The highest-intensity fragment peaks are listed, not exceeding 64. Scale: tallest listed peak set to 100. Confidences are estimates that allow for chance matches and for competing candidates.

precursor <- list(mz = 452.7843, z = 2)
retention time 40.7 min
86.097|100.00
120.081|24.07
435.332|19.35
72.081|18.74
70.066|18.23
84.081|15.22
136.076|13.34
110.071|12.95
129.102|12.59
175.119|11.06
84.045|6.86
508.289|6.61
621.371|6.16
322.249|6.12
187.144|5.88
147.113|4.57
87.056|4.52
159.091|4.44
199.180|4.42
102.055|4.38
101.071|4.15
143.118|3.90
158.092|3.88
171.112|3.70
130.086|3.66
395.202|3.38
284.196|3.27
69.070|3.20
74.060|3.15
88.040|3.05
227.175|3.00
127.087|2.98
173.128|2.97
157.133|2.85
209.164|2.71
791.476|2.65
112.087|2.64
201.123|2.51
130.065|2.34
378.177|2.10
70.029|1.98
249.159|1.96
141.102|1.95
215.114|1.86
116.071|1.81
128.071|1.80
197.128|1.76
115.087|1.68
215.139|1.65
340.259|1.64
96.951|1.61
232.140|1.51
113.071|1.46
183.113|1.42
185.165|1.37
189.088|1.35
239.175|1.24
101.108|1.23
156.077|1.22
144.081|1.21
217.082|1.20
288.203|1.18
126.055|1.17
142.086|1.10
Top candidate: LGIILYGR
P(correct): 50%
Lower-ranked matches: LGILLYGR (confidence 50%)
These differ only by I and L, which have the same mass.
Precursor neutral mass: 903.554 Da
Interpreted peaks for the leading candidate: 175.12 [y1 +R], 232.14 [y2 +G], 395.20 [y3 +Y], 508.29 [y4 +L], 621.37 [y5 +I], 791.48 [y7 +GI], 171.11 [b2 +LG], 284.20 [b3 +I], 158.09 [y1-NH3], 215.11 [y2-NH3], 378.18 [y3-NH3], 143.12 [a2], 199.18 [int II-CO], 227.18 [int II], 340.26 [int IIL], 86.10 [immonium L/I], 112.09 [immonium R-NH3], 136.08 [immonium Y]

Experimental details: Protein digestion was performed with trypsin. How were the ions fragmented? By HCD.